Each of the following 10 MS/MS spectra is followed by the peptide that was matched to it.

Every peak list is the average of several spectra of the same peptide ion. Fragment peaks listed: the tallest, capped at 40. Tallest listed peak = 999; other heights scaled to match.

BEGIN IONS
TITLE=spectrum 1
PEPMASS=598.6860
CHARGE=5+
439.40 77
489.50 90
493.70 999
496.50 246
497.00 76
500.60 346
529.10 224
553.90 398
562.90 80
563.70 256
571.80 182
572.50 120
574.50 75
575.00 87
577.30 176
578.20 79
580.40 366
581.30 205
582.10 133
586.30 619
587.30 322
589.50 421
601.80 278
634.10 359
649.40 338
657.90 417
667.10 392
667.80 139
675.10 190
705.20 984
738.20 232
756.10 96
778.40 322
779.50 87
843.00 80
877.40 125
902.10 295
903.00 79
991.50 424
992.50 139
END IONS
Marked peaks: 705.20 (b18^3); 991.50 (y9); 667.10 (b17^3); 634.10 (b16^3); 649.40 (y6); 778.40 (y7); 902.10 (b15^2); 601.80 (b15^3); 563.70 (b14^3); 496.50 (y9^2); 738.20 (b19^3); 992.50 (y9 isotope); 877.40 (y8); 779.50 (y7 isotope); 843.00 (b22^3); 439.40 (y8^2); 574.50 (y5-H2O)
Peptide: SHDELTLHHC(+57.02)HYSANPVNVEGQIGFK
Confidence: 90%
Runners-up: none close
Elemental formula: C130H193N39O41S | Calculated monoisotopic mass: 2988.3937 Da | Bonds covered: 8 of 25 | Order not shown by the fragments: S1-A14, G21-Q22, I23-K26

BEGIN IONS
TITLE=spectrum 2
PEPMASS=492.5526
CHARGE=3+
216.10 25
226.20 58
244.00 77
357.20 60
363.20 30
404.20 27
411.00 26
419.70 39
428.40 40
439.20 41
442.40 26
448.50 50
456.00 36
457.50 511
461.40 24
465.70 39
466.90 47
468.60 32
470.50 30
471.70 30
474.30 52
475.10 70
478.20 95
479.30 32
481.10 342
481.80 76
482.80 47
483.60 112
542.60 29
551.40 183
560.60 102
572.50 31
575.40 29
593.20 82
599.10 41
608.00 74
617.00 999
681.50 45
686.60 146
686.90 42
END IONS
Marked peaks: 617.00 (y10^2); 551.40 (y9-H2O^2); 560.60 (y9^2); 478.20 (y4); 593.20 (y5); 357.20 (b3); 479.30 (y4 isotope); 363.20 (y3); 216.10 (a2)
Peptide: NELEHM(+15.99)LDDTSR
Confidence: 99%
Runners-up: none close
Elemental formula: C58H94N18O25S | Calculated monoisotopic mass: 1474.6358 Da | Bonds covered: 5 of 11 | Order not shown by the fragments: N1-E2, E4-L7, T10-R12

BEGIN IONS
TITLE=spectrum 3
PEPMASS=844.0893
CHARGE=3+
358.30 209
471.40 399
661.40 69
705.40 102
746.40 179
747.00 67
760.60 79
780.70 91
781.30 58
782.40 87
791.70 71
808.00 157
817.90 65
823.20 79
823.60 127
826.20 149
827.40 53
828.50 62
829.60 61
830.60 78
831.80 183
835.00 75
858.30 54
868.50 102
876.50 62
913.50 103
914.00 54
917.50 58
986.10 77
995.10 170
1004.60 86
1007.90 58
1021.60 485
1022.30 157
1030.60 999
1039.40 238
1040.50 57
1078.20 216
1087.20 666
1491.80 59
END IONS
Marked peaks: 1030.60 (b18^2); 1087.20 (b19^2); 1021.60 (b18-H2O^2 or b9-H2O); 471.40 (y4); 1039.40 (b9); 1078.20 (b19-H2O^2); 358.30 (y3); 831.80 (b15^2); 746.40 (y13^2); 995.10 (b17^2); 913.50 (b16^2); 868.50 (y7); 705.40 (y6); 782.40 (b14^2); 823.20 (b15-H2O^2); 986.10 (b17-H2O^2); 661.40 (b6); 876.50 (b8); 1491.80 (y13); 1040.50 (b9 isotope); 858.30 (b8-H2O)
Peptide: M(+15.99)ADTIINTYPAINEVYYALPNK
Confidence: 90%
Runners-up: none close
Elemental formula: C115H176N26O36S | Calculated monoisotopic mass: 2529.2461 Da | Bonds covered: 9 of 21 | Order not shown by the fragments: M1-I6, N7-T8, P10-E14, P20-K22

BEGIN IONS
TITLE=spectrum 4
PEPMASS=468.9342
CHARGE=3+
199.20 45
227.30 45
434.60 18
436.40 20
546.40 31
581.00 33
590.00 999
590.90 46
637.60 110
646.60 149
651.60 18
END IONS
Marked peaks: 590.00 (y11^2); 646.60 (y12^2); 637.60 (y12-H2O^2); 227.30 (b2); 199.20 (a2); 581.00 (y11-H2O^2); 546.40 (y10^2)
Peptide: ILSIRDTGIGMTK
Confidence: 90%
Runners-up: none close
Elemental formula: C60H109N17O19S | Calculated monoisotopic mass: 1403.7806 Da | Bonds covered: 3 of 12 | Order not shown by the fragments: I4-K13

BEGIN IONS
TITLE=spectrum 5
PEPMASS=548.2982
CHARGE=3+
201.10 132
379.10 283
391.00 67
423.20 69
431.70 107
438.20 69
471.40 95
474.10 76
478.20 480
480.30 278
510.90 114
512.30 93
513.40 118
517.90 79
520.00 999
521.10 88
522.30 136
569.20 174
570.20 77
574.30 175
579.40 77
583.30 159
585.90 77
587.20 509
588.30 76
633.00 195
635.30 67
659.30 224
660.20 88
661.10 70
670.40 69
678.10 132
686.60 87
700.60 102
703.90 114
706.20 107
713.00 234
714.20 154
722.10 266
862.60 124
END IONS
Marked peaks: 520.00 (y10-H2O^2); 587.20 (b6); 478.20 (y4); 379.10 (y3); 480.30 (y9^2); 722.10 (y14^2); 713.00 (y14-H2O^2); 633.00 (b13^2); 574.30 (y5-NH3 or b12-H2O^2); 569.20 (b6-H2O); 583.30 (b12^2); 201.10 (b2); 431.70 (y8^2); 686.60 (y13^2); 517.90 (b11-H2O^2); 570.20 (b6-H2O isotope); 474.10 (b5); 588.30 (b6 isotope); 391.00 (b8^2)
Peptide: SIADSLPPPSSLVGFR
Confidence: 99%
Runners-up: none close
Elemental formula: C74H119N19O23 | Calculated monoisotopic mass: 1641.8726 Da | Bonds covered: 8 of 15 | Order not shown by the fragments: S1-I2, D4-S5, P9-L12, G14-R16

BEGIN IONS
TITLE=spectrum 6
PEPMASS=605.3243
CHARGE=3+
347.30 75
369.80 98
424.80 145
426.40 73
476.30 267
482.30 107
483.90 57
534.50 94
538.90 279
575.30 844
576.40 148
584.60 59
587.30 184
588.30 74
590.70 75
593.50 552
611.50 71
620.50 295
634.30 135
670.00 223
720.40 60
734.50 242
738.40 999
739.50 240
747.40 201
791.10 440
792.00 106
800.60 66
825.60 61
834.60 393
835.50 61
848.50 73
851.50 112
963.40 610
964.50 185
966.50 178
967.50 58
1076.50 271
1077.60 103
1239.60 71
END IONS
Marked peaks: 738.40 (y6); 575.30 (y5); 963.40 (b8); 791.10 (b13^2); 834.60 (b14^2); 620.50 (b10^2); 538.90 (b9^2); 1076.50 (b9); 476.30 (y4); 734.50 (b12^2); 739.50 (y6 isotope); 670.00 (b11^2); 747.40 (b6); 964.50 (b8 isotope); 966.50 (y8); 576.40 (y5 isotope); 424.80 (b7^2); 634.30 (b5); 851.50 (y7); 482.30 (b8^2); 1077.60 (b9 isotope); 369.80 (y6^2); 534.50 (y9^2); 590.70 (y10^2); 347.30 (y3); 848.50 (b7); 426.40 (y7^2); 1239.60 (b10); 611.50 (b10-H2O^2); 800.60 (y13^2); 825.60 (b14-H2O^2); 720.40 (y6-H2O); 967.50 (y8 isotope); 483.90 (y8^2)
Peptide: LTYQQLTDLYVELSK
Confidence: 99%
Runners-up: none close
Elemental formula: C83H132N18O27 | Calculated monoisotopic mass: 1812.9509 Da | Bonds covered: 11 of 14 | Order not shown by the fragments: L1-T2, Y3-Q5

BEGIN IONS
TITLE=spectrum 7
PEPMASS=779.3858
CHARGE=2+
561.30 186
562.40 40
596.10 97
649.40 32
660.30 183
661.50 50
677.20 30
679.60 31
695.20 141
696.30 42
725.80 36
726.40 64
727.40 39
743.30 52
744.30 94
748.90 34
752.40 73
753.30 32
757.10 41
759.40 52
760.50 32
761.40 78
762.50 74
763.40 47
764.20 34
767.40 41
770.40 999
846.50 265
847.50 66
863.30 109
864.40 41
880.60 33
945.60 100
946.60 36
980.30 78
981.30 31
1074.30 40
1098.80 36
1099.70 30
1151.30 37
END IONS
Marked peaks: 770.40 (precursor-H2O^2); 846.50 (y8); 561.30 (y5); 660.30 (y6); 695.20 (b6-NH3); 945.60 (y9); 596.10 (b5-NH3); 847.50 (y8 isotope); 759.40 (y7); 696.30 (b6-NH3 isotope); 562.40 (y5 isotope); 946.60 (y9 isotope); 760.50 (y7 isotope)
Peptide: QPEEEVSVVGDELK
Confidence: 90%
Runners-up: none close
Elemental formula: C66H108N16O27 | Calculated monoisotopic mass: 1556.7570 Da | Bonds covered: 5 of 13 | Order not shown by the fragments: Q1-E5, G10-K14

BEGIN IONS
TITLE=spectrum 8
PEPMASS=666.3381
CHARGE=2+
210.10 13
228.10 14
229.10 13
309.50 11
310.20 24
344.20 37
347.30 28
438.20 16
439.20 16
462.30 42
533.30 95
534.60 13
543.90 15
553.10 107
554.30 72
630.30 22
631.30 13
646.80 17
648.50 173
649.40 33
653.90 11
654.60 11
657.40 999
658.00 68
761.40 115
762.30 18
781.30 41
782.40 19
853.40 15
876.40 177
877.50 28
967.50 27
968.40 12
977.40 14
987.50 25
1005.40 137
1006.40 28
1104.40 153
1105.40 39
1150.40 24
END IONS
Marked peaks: 657.40 (precursor-H2O^2); 876.40 (y8); 648.50 (y6); 1104.40 (y10); 1005.40 (y9); 761.40 (y7); 553.10 (y10^2 or b5-H2O); 533.30 (y5); 462.30 (y4); 781.30 (b7-H2O); 1105.40 (y10 isotope); 649.40 (y6 isotope); 877.50 (y8 isotope); 347.30 (y3); 1006.40 (y9 isotope); 967.50 (b9-H2O); 987.50 (y9-H2O); 310.20 (b3-NH3); 630.30 (y6-H2O); 762.30 (y7 isotope)
Peptide: QVVEDLDADTVK
Confidence: 99%
Runners-up: none close
Elemental formula: C56H94N14O23 | Calculated monoisotopic mass: 1330.6616 Da | Bonds covered: 8 of 11 | Order not shown by the fragments: Q1-V2, T10-K12

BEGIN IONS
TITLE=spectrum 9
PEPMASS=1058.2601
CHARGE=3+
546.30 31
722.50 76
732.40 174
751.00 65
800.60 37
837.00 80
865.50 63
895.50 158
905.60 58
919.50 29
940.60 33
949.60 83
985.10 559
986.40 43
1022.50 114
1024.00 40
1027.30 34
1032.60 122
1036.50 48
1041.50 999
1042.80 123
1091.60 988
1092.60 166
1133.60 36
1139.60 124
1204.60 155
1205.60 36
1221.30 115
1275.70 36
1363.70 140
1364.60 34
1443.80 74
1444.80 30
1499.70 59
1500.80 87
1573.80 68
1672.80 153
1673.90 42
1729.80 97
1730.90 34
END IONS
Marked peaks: 1041.50 (b21^2); 1091.60 (y9); 985.10 (b20^2); 732.40 (y6); 1092.60 (y9 isotope); 895.50 (y7); 1204.60 (y10); 1672.80 (b16); 1363.70 (b13); 1139.60 (b23^2); 1032.60 (b10); 1221.30 (b24^2); 1500.80 (y14); 949.60 (b19^2); 837.00 (b16^2); 722.50 (y13^2); 1573.80 (b15); 751.00 (y14^2); 865.50 (b17^2); 1499.70 (b29^2); 1673.90 (b16 isotope); 800.60 (y15^2); 1275.70 (y11); 1133.60 (b11); 1205.60 (y10 isotope); 1364.60 (b13 isotope); 940.60 (b19-H2O^2); 546.30 (y9^2); 919.50 (b9)
Peptide: LPVPSTNPILTTEPIVGPAALPVYPSPLYR
Confidence: 90%
Runners-up: none close
Elemental formula: C150H238N34O41 | Calculated monoisotopic mass: 3171.7584 Da | Bonds covered: 13 of 29 | Order not shown by the fragments: L1-I9, T12-E13, P14-I15, P18-A19, P22-V23, P25-Y29

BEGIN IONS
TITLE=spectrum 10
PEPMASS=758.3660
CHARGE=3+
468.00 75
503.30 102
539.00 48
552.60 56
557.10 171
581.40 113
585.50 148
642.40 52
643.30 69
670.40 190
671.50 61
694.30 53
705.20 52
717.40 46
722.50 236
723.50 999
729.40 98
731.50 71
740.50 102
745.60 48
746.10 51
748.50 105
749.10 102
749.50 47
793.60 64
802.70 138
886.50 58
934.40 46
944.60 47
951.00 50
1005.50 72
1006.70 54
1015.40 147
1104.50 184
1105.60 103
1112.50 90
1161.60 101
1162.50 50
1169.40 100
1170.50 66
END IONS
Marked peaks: 670.40 (y6 or y13^2); 1104.50 (b10); 557.10 (y10^2); 585.50 (y11^2); 1015.40 (y9); 802.70 (b15^2); 581.40 (b11^2); 1105.60 (b10 isotope); 503.30 (b9^2); 1161.60 (b11); 1169.40 (y11); 1112.50 (y10); 1005.50 (b9); 1170.50 (y11 isotope); 886.50 (y8); 694.30 (b13^2); 951.00 (b18^2); 1162.50 (b11 isotope); 934.40 (b8)
Peptide: Q(-17.03)HFRPIGDAVGPESEPEAEPK
Confidence: 90%
Runners-up: none close
Elemental formula: C100H149N27O34 | Calculated monoisotopic mass: 2272.0760 Da | Bonds covered: 8 of 20 | Order not shown by the fragments: Q1-D8, S14-E15, P16-A18, E19-K21

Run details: The sample was obtained from Schizosaccharomyces pombe. Which fragmentation method? CID. Expect fragment mass errors of up to 0.5 m/z.